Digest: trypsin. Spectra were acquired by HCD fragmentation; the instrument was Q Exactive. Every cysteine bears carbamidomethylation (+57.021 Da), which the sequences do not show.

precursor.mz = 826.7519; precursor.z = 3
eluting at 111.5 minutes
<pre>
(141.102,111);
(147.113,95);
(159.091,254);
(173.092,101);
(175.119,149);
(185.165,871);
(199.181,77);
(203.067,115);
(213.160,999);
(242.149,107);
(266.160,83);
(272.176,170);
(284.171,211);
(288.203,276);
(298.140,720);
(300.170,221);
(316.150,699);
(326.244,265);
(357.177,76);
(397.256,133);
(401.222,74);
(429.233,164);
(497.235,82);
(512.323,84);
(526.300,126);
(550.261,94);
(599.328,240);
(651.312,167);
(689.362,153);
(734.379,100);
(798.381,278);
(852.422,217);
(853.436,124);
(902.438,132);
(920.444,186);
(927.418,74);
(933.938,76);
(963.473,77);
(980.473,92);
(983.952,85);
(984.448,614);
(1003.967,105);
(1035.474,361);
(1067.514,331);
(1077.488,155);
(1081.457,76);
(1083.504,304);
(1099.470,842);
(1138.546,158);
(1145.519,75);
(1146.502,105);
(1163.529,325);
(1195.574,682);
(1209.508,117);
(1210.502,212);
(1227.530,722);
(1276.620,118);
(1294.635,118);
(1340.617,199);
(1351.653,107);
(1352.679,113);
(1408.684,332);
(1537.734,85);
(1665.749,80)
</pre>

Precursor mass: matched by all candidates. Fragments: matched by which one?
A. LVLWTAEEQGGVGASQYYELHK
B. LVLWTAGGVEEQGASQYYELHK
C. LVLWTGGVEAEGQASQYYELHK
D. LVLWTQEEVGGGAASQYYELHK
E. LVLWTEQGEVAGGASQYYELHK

It's A: LVLWTAEEQGGVGASQYYELHK.

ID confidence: secure, 99%
Fragment annotation:
m/z 147.113: y1
m/z 159.091: W immonium
m/z 185.165: a2
m/z 213.160: b2
m/z 266.160: y2-H2O
m/z 284.171: y2
m/z 326.244: b3
m/z 397.256: y3
m/z 512.323: b4
m/z 526.300: y4
m/z 689.362: y5
m/z 852.422: y6
m/z 980.473: y7
m/z 983.952: y18++
m/z 1067.514: y8
m/z 1138.546: y9
m/z 1195.574: y10
m/z 1276.620: y11-H2O
m/z 1294.635: y11
m/z 1351.653: y12
m/z 1408.684: y13